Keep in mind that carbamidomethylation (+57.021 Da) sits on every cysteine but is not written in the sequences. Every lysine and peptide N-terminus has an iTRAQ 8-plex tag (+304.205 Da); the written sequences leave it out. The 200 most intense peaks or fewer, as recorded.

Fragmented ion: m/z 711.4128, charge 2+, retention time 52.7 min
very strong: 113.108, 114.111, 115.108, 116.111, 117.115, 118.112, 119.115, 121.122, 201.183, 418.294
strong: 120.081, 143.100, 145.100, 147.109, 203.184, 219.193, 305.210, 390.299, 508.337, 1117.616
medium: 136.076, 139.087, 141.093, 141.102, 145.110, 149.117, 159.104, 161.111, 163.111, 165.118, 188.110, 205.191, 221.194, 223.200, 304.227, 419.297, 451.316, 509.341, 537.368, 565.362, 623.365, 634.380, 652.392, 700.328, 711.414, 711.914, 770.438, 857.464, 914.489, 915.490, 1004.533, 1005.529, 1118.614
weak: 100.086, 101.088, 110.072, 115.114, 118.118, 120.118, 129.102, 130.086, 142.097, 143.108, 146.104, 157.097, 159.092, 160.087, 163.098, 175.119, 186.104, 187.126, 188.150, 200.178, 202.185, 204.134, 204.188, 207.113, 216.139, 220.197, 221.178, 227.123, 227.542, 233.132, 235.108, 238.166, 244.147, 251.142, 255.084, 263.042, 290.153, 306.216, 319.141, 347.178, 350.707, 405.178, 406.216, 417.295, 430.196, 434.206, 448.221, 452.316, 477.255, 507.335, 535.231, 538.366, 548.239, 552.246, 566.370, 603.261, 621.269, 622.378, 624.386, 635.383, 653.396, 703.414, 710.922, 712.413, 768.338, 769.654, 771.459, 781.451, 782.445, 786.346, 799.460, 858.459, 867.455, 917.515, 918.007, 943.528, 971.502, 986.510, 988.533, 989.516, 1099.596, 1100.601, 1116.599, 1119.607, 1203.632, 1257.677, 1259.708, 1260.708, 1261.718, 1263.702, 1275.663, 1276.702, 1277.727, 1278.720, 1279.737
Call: IFSFDGK, very strong, 99%
Molecular formula: C53[13C]14H104N14[15N]2O17 | Theoretical neutral mass: 1420.8176 Da | Error: -4.6 ppm | Intensity explained: 64% | Backbone bonds with an ion: 6 of 6 | Taxon: Homo sapiens | Measured neutral mass: 1420.811 Da | Stretches of unproven order: none
Fragment assignments:
113.108: reporter ion
114.111: reporter ion
115.108: reporter ion
115.114: reporter ion
116.111: reporter ion
117.115: reporter ion
118.112: reporter ion
118.118: reporter ion
119.115: reporter ion
120.118: reporter ion
121.122: reporter ion
305.210: cleaved tag
306.216: cleaved tag isotope
390.299: a1
418.294: b1
419.297: b1 isotope
451.316: y1
452.316: y1 isotope
508.337: y2
509.341: y2 isotope
537.368: a2
538.366: a2 isotope
565.362: b2
566.370: b2 isotope
623.365: y3
634.380: b3-18
635.383: b3-18 isotope
652.392: b3
653.396: b3 isotope
711.414: prec^2+
711.914: prec^2+ isotope
712.413: prec^2+ 2nd isotope
770.438: y4
781.451: b4-18
799.460: b4
857.464: y5
914.489: b5
915.490: b5 isotope
971.502: b6
986.510: y6-18
1004.533: y6
1005.529: y6 isotope

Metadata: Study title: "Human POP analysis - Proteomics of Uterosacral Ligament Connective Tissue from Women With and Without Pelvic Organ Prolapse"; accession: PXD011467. This sample is of Homo sapiens origin. Recorded for this sample: material: uterosacral ligament connective tissue. The digesting enzyme was trypsin. Analysis was carried out on Q Exactive.